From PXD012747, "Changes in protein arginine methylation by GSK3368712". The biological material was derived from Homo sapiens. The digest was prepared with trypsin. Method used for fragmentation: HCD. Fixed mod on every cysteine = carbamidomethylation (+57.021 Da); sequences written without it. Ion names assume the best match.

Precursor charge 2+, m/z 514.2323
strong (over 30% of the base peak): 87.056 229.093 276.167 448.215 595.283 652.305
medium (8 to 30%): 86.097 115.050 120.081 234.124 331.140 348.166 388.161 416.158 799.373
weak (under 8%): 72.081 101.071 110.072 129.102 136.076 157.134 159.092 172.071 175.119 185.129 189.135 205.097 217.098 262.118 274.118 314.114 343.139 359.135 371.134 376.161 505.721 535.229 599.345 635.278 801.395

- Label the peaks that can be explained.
  189.135 -> y1 +R[Methyl], 276.167 -> y2 +S, 448.215 -> y4 +GD, 595.283 -> y5 +F, 652.305 -> y6 +G, 799.373 -> y7 +F, 115.050 -> b2 +GG, 229.093 -> b3 +N, 376.161 -> b4 +F, 635.278 -> y6-NH3, 359.135 -> b4-NH3, 416.158 -> b5-NH3, 87.056 -> a2, 348.166 -> a4, 505.721 -> p-NH3 2+, 172.071 -> internal GN, 205.097 -> internal FG, 234.124 -> internal NF-CO, 262.118 -> internal NF, 120.081 -> immonium F

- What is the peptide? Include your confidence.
  GGNFGFGDSR[Methyl]
Match probability: 99%
Competing matches: none in contention